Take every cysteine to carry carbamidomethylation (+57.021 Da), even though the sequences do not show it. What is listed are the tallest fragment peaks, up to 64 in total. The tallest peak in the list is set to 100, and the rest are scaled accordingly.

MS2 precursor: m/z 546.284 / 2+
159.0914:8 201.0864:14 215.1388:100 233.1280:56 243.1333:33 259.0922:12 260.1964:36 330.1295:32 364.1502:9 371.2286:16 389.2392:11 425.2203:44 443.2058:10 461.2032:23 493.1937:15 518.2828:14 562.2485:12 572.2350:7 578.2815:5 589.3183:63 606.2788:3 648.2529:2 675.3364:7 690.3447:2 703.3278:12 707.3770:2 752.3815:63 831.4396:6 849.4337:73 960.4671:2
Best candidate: LEPYAEEIK
ID confidence: 99%
Mods: none | Monoisotopic mass: 1090.5546 Da | Share of listed intensity explained: 84% | Backbone bonds with an ion: 6 of 8 | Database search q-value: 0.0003 | Precursor neutral mass: 1090.553 Da | Stretches of unproven order: L1-E2, I8-K9
Peak labels: 201.0864 (internal AE); 215.1388 (a_2); 243.1333 (b_2); 259.0922 (internal EE); 260.1964 (y_2); 330.1295 (internal AEE); 364.1502 (internal YAE); 371.2286 (y_3-H2O); 389.2392 (y_3); 425.2203 (y_7++); 461.2032 (internal EPYA); 493.1937 (internal YAEE); 518.2828 (y_4); 589.3183 (y_5); 675.3364 (a_6); 703.3278 (b_6); 752.3815 (y_6); 849.4337 (y_7); 960.4671 (y_8-H2O)

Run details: Sampled organism(s): Salmo salar. Sample conditions: material: blood plasma. Enzymatic digestion was performed using trypsin. Instrument of acquisition: Q Exactive.